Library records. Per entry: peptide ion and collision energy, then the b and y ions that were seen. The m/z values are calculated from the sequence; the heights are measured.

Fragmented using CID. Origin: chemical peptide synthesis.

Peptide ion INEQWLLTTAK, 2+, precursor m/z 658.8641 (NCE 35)
> 1203.637 13 "y10"
> 1170.615 2 "b10"
> 1099.578 2 "b9"
> 1089.594 84 "y9"
> 998.531 7 "b8"
> 960.551 51 "y8"
> 897.483 30 "b7"
> 832.493 100 "y7"
> 784.399 29 "b6"
> 671.315 14 "b5"
> 646.413 62 "y6"
> 602.322 25 "y10²⁺"
> 545.301 7 "y9²⁺"
> 533.329 69 "y5"
> 485.235 19 "b4"
> 480.779 2 "y8²⁺"
> 420.245 100 "y4"
> 357.177 20 "b3"
> 319.198 25 "y3"
> 228.134 23 "b2"
> 218.150 4 "y2"

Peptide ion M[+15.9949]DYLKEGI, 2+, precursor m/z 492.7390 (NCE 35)
> 853.376 27 "b7"
> 837.435 16 "y7"
> 796.355 20 "b6"
> 722.408 76 "y6"
> 667.312 7 "b5"
> 559.345 100 "y5"
> 539.217 30 "b4"
> 446.261 86 "y4"
> 427.192 25 "b7²⁺"
> 426.133 81 "b3"
> 419.221 7 "y7²⁺"
> 398.681 7 "b6²⁺"
> 361.708 9 "y6²⁺"
> 334.160 6 "b5²⁺"
> 318.166 8 "y3"
> 263.070 37 "b2"
> 189.123 8 "y2"

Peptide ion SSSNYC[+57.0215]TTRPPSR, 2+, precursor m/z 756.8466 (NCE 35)
> 1338.622 19 "y11"
> 1251.590 1 "y10"
> 1154.490 1 "b10"
> 1057.437 83 "b9"
> 974.484 3 "y8"
> 814.453 4 "y7"
> 800.288 1 "b7"
> 713.405 13 "y6"
> 699.240 6 "b6"
> 669.815 11 "y11²⁺"
> 626.299 8 "y10²⁺"
> 612.358 5 "y5"
> 577.748 2 "b10²⁺"
> 569.277 11 "y9²⁺"
> 539.210 7 "b5"
> 487.745 5 "y8²⁺"
> 456.257 100 "y4"
> 407.730 3 "y7²⁺"
> 376.146 2 "b4"
> 359.204 6 "y3"
> 357.206 1 "y6²⁺"

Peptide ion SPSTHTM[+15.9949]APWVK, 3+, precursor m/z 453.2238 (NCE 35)
> 848.433 1 "y7"
> 747.386 1 "y6"
> 635.816 16 "y11²⁺"
> 606.279 3 "b11²⁺"
> 600.350 3 "y5"
> 587.290 95 "y10²⁺"
> 556.745 3 "b10²⁺"
> 543.774 6 "y9²⁺"
> 529.313 3 "y4"
> 510.231 2 "b5"
> 493.250 3 "y8²⁺"
> 432.261 12 "y3"
> 424.720 100 "y7²⁺"
> 415.179 2 "b8²⁺"
> 379.661 1 "b7²⁺"
> 185.092 11 "b2"
> 147.113 1 "y1"

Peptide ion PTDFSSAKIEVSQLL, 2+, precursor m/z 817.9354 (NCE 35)
> 1436.763 3 "y13"
> 1390.685 10 "b13"
> 1321.736 7 "y12"
> 1262.626 12 "b12"
> 1175.594 62 "b11"
> 1174.668 12 "y11"
> 1087.636 10 "y10"
> 1076.526 28 "b10"
> 1000.604 20 "y9"
> 947.483 25 "b9"
> 929.567 20 "y8"
> 834.399 20 "b8"
> 801.472 12 "y7"
> 769.409 6 "y14²⁺"
> 752.388 100 "b14²⁺"
> 718.885 6 "y13²⁺"
> 706.304 17 "b7"
> 695.846 72 "b13²⁺"
> 688.388 26 "y6"
> 661.372 5 "y12²⁺"
> 635.267 8 "b6"
> 631.817 8 "b12²⁺"
> 588.301 7 "b11²⁺"
> 587.838 5 "y11²⁺"
> 559.345 7 "y5"
> 548.235 9 "b5"
> 544.322 2 "y10²⁺"
> 538.767 4 "b10²⁺"
> 500.806 2 "y9²⁺"
> 474.245 1 "b9²⁺"
> 461.203 8 "b4"
> 460.277 7 "y4"
> 417.703 2 "b8²⁺"
> 373.245 4 "y3"
> 314.135 9 "b3"
> 245.186 3 "y2"

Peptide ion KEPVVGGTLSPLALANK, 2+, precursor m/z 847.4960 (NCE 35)
> 1565.890 2 "y16"
> 1547.879 3 "b16"
> 1436.847 24 "y15"
> 1433.836 11 "b15"
> 1362.799 12 "b14"
> 1339.794 3 "y14"
> 1249.715 11 "b13"
> 1240.726 37 "y13"
> 1178.678 8 "b12"
> 1141.658 75 "y12"
> 1084.636 22 "y11"
> 1027.615 11 "y10"
> 968.541 13 "b10"
> 926.567 17 "y9"
> 881.509 11 "b9"
> 813.483 33 "y8"
> 783.448 11 "y16²⁺"
> 774.443 5 "b16²⁺"
> 768.425 5 "b8"
> 726.451 30 "y7"
> 718.927 100 "y15²⁺"
> 717.422 6 "b15²⁺"
> 681.903 1 "b14²⁺"
> 667.377 5 "b7"
> 629.398 2 "y6"
> 625.361 4 "b13²⁺"
> 620.867 2 "y13²⁺"
> 610.356 5 "b6"
> 553.334 17 "b5"
> 516.314 7 "y5"
> 454.266 6 "b4"
> 445.277 9 "y4"
> 407.245 2 "y8²⁺"
> 332.193 9 "y3"
> 261.156 4 "y2"
> 258.145 5 "b2"

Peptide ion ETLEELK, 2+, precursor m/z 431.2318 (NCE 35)
> 715.351 5 "b6"
> 631.366 100 "y5"
> 602.267 4 "b5"
> 518.282 1 "y4"
> 389.239 1 "y3"
> 260.197 4 "y2"
> 231.098 30 "b2"
> 147.113 4 "y1"

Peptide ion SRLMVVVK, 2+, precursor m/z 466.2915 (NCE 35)
> 785.470 91 "b7"
> 688.443 8 "y6"
> 686.402 100 "b6"
> 587.333 24 "b5"
> 575.359 3 "y5"
> 488.265 4 "b4"
> 444.318 4 "y4"
> 393.239 1 "b7²⁺"
> 345.250 6 "y3"
> 343.705 5 "b6²⁺"
> 246.181 21 "y2"
> 244.140 2 "b2"
> 147.113 15 "y1"

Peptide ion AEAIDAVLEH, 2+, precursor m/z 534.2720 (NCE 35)
> 912.467 2 "b9"
> 867.457 91 "y8"
> 796.420 40 "y7"
> 783.425 7 "b8"
> 683.336 100 "y6"
> 670.341 20 "b7"
> 571.272 9 "b6"
> 568.309 21 "y5"
> 500.235 11 "b5"
> 498.753 10 "y9²⁺"
> 497.272 21 "y4"
> 434.232 12 "y8²⁺"
> 398.203 32 "y3"
> 385.208 27 "b4"
> 285.119 4 "y2"
> 272.124 36 "b3"
> 201.087 34 "b2"

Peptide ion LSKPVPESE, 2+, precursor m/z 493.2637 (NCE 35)
> 872.436 9 "y8"
> 838.467 17 "b8"
> 785.404 18 "y7"
> 751.435 32 "b7"
> 657.309 51 "y6"
> 622.392 2 "b6"
> 525.340 71 "b5"
> 461.188 100 "y4"
> 426.271 1 "b4"
> 419.737 8 "b8²⁺"
> 393.206 6 "y7²⁺"
> 364.135 2 "y3"
> 329.218 16 "b3"
> 235.092 21 "y2"
> 201.123 8 "b2"
> 148.060 5 "y1"

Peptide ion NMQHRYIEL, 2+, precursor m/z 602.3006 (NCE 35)
> 958.510 10 "y7"
> 943.457 15 "b7"
> 830.452 25 "y6"
> 693.393 11 "y5"
> 667.309 6 "b5"
> 545.279 4 "y8²⁺"
> 537.292 100 "y4"
> 511.208 5 "b4"
> 479.759 4 "y7²⁺"
> 472.232 30 "b7²⁺"
> 415.730 18 "y6²⁺"
> 374.229 5 "y3"
> 334.158 1 "b5²⁺"
> 261.145 2 "y2"
> 246.091 2 "b2"

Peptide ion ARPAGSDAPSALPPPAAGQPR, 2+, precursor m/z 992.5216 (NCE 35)
> 1809.924 1 "b20"
> 1756.898 7 "y19"
> 1712.871 5 "b19"
> 1588.808 1 "y17"
> 1527.791 1 "b17"
> 1456.754 2 "b16"
> 1444.754 2 "y15"
> 1329.727 100 "y14"
> 1258.690 21 "y13"
> 1191.612 2 "b13"
> 1161.637 4 "y12"
> 1094.559 24 "b12"
> 1074.605 4 "y11"
> 1003.568 5 "y10"
> 981.475 2 "b11"
> 957.003 2 "y20²⁺"
> 910.438 4 "b10"
> 890.484 36 "y9"
> 878.952 4 "y19²⁺"
> 830.426 5 "y18²⁺"
> 793.432 3 "y8"
> 726.353 6 "b8"
> 696.379 2 "y7"
> 655.316 78 "b7"
> 528.289 1 "y5"